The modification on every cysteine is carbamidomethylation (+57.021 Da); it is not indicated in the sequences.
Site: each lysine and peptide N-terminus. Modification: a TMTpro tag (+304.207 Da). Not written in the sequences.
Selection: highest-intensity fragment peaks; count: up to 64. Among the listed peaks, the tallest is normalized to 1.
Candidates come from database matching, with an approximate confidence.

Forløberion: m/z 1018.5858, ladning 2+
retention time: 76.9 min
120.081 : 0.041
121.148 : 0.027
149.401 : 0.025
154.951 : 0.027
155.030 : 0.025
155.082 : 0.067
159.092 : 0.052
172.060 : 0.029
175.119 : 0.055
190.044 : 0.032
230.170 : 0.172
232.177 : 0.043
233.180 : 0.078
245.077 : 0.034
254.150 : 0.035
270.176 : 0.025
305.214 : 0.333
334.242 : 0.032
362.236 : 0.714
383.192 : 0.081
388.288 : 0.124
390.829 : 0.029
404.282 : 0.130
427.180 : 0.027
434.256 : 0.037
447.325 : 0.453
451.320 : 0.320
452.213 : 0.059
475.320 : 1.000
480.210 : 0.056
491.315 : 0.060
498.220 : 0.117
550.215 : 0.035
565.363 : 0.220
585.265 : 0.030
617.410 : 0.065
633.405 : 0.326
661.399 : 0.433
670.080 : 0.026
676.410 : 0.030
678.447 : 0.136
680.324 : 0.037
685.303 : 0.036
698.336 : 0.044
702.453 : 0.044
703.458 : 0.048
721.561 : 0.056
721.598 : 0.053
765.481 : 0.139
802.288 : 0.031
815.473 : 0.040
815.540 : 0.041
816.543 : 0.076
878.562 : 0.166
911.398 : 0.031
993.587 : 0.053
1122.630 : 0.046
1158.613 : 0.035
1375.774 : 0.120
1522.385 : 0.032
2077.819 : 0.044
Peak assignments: y1 +K at 451.320; y2 +N at 565.363; y3 +L at 678.447; y4 +S at 765.481; y5 +L at 878.562; y6 +D at 993.587; y7 +E at 1122.630; y10 +PGV at 1375.774; b1 +G at 362.236; b2 +L at 475.320; b3 +W at 661.399; b5 +PG at 815.473; b8 +VED at 1158.613; a1 at 334.242; a2 at 447.325; a3 at 633.405; internal PG at 155.082; internal ED at 245.077; internal PGV at 254.150; internal PGVE at 383.192; internal PGVED at 498.220; imm W at 159.092; intact tag at 305.214
Candidates, best first: {"GLWPGVEDLSLNK": 0.99}
Modified residues: only the fixed ones; Error: -1.4 ppm; Bonds covered: 11 of 12; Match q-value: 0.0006

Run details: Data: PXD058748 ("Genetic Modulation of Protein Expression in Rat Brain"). Sample origin: Rattus norvegicus. Sample conditions: material: whole brain. Proteins were proteolysed with trypsin. Spectra were recorded on Orbitrap Fusion using HCD fragmentation.